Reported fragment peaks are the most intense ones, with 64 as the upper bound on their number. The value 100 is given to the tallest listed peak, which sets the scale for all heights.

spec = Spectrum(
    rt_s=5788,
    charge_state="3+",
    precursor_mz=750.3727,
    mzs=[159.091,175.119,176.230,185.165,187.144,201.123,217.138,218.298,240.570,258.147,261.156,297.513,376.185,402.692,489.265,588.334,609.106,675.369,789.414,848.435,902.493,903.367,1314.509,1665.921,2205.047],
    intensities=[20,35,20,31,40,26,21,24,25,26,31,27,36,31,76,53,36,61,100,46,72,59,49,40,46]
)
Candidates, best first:
  DGLNETDSALVTMINSVIDNK, 0.90
PTMs: none; Formula: C93H157N25O37S; Monoisotopic mass: 2248.0893 Da; Intensity explained: 52%; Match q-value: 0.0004; Neutral mass: 2248.096 Da; Stretches of unproven order: D1-A9, L10-M13, N20-K21
Marked peaks: 201.123: VT internal, 258.147: a3+, 261.156: y2+, 376.185: y3+, 489.265: y4+, 588.334: y5+, 675.369: y6+, 789.414: y7+, 902.493: y8+, 903.367: b9+

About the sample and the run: Proteolysis was carried out with trypsin. The peptide ions were fragmented by HCD.